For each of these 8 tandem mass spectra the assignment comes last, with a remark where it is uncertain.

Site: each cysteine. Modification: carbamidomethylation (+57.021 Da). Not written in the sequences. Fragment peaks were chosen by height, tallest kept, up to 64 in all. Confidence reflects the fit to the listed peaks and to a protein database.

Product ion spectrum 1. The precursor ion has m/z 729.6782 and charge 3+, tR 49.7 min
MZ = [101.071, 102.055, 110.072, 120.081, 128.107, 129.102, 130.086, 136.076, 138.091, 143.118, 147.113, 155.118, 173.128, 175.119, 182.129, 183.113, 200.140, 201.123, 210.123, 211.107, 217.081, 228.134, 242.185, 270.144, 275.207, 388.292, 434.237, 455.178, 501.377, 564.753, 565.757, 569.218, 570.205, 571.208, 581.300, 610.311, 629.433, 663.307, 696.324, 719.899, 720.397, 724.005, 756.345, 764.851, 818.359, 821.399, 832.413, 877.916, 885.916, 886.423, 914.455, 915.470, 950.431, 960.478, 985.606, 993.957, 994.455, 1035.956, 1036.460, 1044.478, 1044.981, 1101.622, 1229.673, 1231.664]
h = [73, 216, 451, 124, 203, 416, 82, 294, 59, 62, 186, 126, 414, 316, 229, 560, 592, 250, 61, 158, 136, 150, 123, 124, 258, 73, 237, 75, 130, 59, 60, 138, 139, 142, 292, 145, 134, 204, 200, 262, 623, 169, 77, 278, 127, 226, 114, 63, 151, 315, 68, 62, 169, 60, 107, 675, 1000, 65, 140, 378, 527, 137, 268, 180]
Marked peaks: none
Rank 1: unidentified

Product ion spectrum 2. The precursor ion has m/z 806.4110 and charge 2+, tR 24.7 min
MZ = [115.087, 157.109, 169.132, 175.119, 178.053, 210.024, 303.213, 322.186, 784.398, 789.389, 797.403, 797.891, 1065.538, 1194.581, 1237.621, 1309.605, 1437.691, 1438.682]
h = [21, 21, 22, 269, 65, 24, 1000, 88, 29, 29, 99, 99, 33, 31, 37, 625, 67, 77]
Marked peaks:
| m/z | ion |
|---|---|
| 157.109 | y1-H2O |
| 175.119 | y1 |
| 303.213 | y2 |
| 797.403 | p-H2O(2+) |
| 797.891 | p-NH3(2+) |
| 1065.538 | b10 |
| 1194.581 | b11 |
| 1309.605 | b12 |
| 1437.691 | b13 |
| 1438.682 | b13 13C |
Rank 1: KGVAINMVTEEDKR, carrying a sodium ion in place of a proton (+21.982 Da) at an undetermined site
Confidence in the match: 40%

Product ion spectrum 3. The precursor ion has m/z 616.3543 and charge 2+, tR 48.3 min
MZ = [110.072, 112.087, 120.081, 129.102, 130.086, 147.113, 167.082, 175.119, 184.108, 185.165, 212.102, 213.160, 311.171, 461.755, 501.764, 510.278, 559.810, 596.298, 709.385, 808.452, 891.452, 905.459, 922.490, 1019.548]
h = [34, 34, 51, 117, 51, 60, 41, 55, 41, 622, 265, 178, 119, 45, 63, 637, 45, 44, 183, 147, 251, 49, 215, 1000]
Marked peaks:
| m/z | ion |
|---|---|
| 129.102 | y1-H2O |
| 130.086 | y1-NH3 |
| 147.113 | y1 |
| 184.108 | int(PN-CO) |
| 185.165 | a2 |
| 212.102 | int(PN) |
| 213.160 | b2 |
| 311.171 | int(VPN) |
| 461.755 | y8(2+) |
| 501.764 | y9-NH3(2+) |
| 510.278 | y9(2+) |
| 559.810 | y10(2+) |
| 596.298 | y5 |
| 709.385 | y6 |
| 808.452 | y7 |
| 905.459 | y8-NH3 |
| 922.490 | y8 |
| 1019.548 | y9 |
Rank 1: IVPNVLLEQGK with a sodium ion in place of a proton (+21.982 Da) (unlocalised)
Confidence in the match: 90%

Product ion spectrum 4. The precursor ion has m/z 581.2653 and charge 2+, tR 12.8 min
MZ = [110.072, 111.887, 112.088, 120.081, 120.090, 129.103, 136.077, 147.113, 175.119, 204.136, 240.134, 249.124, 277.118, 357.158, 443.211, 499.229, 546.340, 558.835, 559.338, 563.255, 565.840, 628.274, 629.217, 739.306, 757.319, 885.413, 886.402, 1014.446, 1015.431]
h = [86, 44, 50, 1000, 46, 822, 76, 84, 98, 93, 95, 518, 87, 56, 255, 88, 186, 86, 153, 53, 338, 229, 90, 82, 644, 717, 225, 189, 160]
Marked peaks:
| m/z | ion |
|---|---|
| 120.081 | Imm-F |
| 129.103 | y1-H2O |
| 147.113 | y1 |
| 204.136 | y2 |
| 249.124 | a2 |
| 277.118 | b2 |
| 443.211 | y8(2+) |
| 628.274 | y6 |
| 739.306 | y7-H2O |
| 757.319 | y7 |
| 885.413 | y8 |
| 1014.446 | y9 |
| 1015.431 | b9 |
Rank 1: FEKEAAEMGK and a sodium ion in place of a proton (+21.982 Da), position not fixed by the fragments
Confidence in the match: 90%

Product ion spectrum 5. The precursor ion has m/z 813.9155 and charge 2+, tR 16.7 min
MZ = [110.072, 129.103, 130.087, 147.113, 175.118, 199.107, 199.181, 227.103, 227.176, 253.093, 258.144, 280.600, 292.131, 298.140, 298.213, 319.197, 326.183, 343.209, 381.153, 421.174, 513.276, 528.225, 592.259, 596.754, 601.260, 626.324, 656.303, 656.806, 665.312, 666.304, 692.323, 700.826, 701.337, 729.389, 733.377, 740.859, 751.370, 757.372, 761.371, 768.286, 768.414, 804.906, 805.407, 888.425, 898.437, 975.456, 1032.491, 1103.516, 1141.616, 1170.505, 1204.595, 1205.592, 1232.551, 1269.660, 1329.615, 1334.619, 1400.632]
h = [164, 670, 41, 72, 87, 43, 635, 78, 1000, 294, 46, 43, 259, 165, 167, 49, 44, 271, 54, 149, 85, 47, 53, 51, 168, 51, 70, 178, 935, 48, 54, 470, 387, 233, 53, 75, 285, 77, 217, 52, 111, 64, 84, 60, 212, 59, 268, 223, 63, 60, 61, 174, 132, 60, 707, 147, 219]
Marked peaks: none
Rank 1: none found

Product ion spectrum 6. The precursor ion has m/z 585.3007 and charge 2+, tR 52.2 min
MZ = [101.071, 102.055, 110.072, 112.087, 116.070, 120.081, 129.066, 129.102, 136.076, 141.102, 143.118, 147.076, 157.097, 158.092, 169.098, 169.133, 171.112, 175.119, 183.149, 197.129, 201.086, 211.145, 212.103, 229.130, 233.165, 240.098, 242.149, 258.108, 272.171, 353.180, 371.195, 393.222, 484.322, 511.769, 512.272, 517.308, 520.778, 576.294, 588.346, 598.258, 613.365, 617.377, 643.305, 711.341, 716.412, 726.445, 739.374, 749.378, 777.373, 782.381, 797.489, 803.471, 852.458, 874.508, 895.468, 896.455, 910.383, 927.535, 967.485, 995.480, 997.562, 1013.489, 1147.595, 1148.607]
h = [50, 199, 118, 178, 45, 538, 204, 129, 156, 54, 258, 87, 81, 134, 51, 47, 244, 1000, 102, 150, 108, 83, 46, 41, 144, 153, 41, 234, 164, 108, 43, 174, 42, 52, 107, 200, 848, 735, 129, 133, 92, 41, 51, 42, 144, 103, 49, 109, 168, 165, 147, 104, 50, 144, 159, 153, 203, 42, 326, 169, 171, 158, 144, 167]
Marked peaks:
| m/z | ion |
|---|---|
| 101.071 | Imm-Q |
| 102.055 | a1 |
| 112.087 | Imm-R-NH3 |
| 120.081 | Imm-F |
| 158.092 | y1-NH3 |
| 175.119 | y1 |
| 229.130 | y2-NH3 |
| 240.098 | b2-H2O |
| 242.149 | int(QL) |
| 258.108 | b2 |
| 353.180 | b3-H2O |
| 371.195 | b3 |
| 393.222 | y3 |
| 511.769 | y9-H2O(2+) |
| 520.778 | y9(2+) |
| 576.294 | p-H2O(2+) |
| 598.258 | y5-NH3 |
| 711.341 | y6-NH3 |
| 749.378 | a7 |
| 777.373 | b7 |
| 782.381 | y7-NH3 |
| 895.468 | y8-NH3 |
| 967.485 | a9 |
| 995.480 | b9 |
Rank 1: EQLAIAEFAR plus a sodium ion in place of a proton (+21.982 Da), site not determined
Confidence in the match: 90%

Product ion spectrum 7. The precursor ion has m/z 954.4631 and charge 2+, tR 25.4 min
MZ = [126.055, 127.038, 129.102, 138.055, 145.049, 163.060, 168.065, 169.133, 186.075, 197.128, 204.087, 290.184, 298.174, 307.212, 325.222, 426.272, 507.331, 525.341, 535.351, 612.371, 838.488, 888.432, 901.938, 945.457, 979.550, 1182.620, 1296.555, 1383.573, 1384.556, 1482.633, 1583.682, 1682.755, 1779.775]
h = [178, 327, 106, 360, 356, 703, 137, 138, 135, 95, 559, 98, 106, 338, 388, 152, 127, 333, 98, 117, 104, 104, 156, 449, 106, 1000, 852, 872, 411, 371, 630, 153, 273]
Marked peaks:
| m/z | ion |
|---|---|
| 169.133 | int(PV-CO) |
| 197.128 | int(PV) |
| 298.174 | int(PVT) |
| 307.212 | b3-H2O |
| 325.222 | b3 |
| 426.272 | b4 |
| 507.331 | b5-H2O |
| 525.341 | b5 |
| 612.371 | b6 |
| 901.938 | b18(2+) |
| 945.457 | p-H2O(2+) |
| 1296.555 | y13 |
| 1383.573 | y14 |
| 1482.633 | y15 |
| 1583.682 | y16 |
| 1682.755 | y17 |
Rank 1: KPVTVSPTTPTSPTEGEAS and a sodium ion in place of a proton (+21.982 Da), position not fixed by the fragments
Confidence in the match: 40%

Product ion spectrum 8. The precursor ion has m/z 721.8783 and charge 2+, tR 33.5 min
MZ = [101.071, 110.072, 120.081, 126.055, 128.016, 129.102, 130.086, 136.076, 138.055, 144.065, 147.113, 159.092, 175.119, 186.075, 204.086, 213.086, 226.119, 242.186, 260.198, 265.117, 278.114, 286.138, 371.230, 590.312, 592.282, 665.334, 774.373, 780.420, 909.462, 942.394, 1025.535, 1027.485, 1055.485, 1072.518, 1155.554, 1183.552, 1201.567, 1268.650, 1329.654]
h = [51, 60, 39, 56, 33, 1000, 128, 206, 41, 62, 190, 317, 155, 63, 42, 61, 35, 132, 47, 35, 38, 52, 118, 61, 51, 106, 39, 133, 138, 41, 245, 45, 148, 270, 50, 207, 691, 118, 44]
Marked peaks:
| m/z | ion |
|---|---|
| 101.071 | Imm-Q |
| 129.102 | y1-H2O |
| 130.086 | y1-NH3 |
| 136.076 | Imm-Y |
| 147.113 | y1 |
| 242.186 | b2 |
| 260.198 | y2 |
| 371.230 | b3 |
| 592.282 | b10(2+) |
| 665.334 | y11(2+) |
| 780.420 | y7 |
| 909.462 | y8 |
| 1055.485 | b9 |
| 1072.518 | y9 |
| 1155.554 | a10 |
| 1183.552 | b10 |
| 1201.567 | y10 |
| 1329.654 | y11 |
Rank 1: LKEYEAAVEQLK, carrying a sodium ion in place of a proton (+21.982 Da) at an undetermined site
Confidence in the match: 90%

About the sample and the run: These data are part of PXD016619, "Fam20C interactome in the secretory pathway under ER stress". The sample was sourced from Homo sapiens. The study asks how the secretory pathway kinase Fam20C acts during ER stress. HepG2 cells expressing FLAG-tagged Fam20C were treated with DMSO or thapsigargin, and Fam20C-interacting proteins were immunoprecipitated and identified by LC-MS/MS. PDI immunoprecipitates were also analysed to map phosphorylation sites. Sample details: strain: HepG2; material: cells; genotype: FLAG-tagged Fam20C overexpression; extract: anti-FLAG immunoprecipitation, in-gel digest. Protein cleavage by trypsin. Tandem mass spectra were obtained on Q Exactive by means of HCD fragmentation.